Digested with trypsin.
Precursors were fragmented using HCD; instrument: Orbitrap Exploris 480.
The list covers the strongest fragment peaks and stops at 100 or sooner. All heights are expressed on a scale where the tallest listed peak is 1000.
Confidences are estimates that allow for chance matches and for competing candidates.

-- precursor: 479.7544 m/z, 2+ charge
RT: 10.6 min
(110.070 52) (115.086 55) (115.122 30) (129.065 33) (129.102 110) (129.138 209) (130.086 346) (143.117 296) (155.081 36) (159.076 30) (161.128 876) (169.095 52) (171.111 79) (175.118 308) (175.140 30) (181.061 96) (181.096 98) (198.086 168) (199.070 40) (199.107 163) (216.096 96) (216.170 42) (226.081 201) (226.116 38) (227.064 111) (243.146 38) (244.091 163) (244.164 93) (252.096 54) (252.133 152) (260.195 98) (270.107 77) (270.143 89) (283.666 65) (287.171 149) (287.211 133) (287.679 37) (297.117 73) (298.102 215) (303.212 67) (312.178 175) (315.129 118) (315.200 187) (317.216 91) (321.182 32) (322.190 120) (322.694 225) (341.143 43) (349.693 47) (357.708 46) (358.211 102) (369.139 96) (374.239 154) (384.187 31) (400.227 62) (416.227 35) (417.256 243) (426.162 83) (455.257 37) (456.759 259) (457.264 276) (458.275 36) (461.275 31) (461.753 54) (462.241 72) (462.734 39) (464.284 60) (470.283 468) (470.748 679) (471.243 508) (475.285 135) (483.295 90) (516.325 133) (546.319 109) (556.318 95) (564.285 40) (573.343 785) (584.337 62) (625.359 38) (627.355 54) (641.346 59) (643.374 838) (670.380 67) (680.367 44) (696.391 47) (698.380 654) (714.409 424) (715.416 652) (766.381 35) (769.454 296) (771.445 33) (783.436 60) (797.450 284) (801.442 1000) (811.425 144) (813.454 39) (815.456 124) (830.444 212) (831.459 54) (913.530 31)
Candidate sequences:
- QDAAGVNKR	confident, 99%
Modifications: none
Chemical formula: C38H67N15O14
Monoisotopic mass: 957.4992 Da
Intensity explained: 33%
Cleavages seen: 8 of 8
Termini: one end was not made by the enzyme
Explained peaks: 175.118 (y1); 303.212 (y2); 417.256 (y3); 516.325 (y4); 573.343 (y5); 322.694 (y6++); 715.416 (y7); 358.211 (y7++); 830.444 (y8); 244.091 (b2); 315.129 (b3); 400.227 (y3-NH3); 556.318 (y5-NH3); 627.355 (y6-NH3); 226.081 (b2-H2O); 227.064 (b2-NH3); 297.117 (b3-H2O); 298.102 (b3-NH3); 369.139 (b4-NH3); 426.162 (b5-NH3); 766.381 (b8-H2O); 384.187 (b8-NH3++); 216.096 (a2); 470.748 (precursor-H2O++); 471.243 (precursor-NH3++)